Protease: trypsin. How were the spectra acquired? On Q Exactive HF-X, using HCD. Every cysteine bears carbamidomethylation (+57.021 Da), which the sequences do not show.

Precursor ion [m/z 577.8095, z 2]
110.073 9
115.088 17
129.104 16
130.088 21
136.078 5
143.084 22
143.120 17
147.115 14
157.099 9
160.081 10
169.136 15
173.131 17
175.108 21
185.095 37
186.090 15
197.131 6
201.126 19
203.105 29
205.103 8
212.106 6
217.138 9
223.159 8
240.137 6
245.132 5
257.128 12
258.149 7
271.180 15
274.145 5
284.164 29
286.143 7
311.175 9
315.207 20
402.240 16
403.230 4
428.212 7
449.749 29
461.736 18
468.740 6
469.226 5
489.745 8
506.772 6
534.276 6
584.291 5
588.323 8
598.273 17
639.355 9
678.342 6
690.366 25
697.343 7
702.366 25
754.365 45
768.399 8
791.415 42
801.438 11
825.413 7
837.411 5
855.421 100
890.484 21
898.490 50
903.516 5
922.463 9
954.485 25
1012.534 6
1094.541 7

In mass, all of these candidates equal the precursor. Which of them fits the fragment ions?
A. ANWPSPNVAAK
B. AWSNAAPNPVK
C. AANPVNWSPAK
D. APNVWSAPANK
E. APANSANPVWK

(C)
The counts of b and y ions that match are 3 for A, 1 for B, 12 for C, 1 for D and 3 for E.

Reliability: 0.99
Ions assigned:
  898.490 y8
  449.749 y8++
  702.366 y6
  143.084 b2
  130.088 y1-NH3
  315.207 y3
  201.126 y2-NH3
  115.088 a2
  129.104 y1-H2O
  402.240 y4
  147.115 y1
  257.128 b3
  801.438 y7
  311.175 int(NPV)
  588.323 y5
  1012.534 y9
  506.772 y9++
  584.291 int(PVNWS)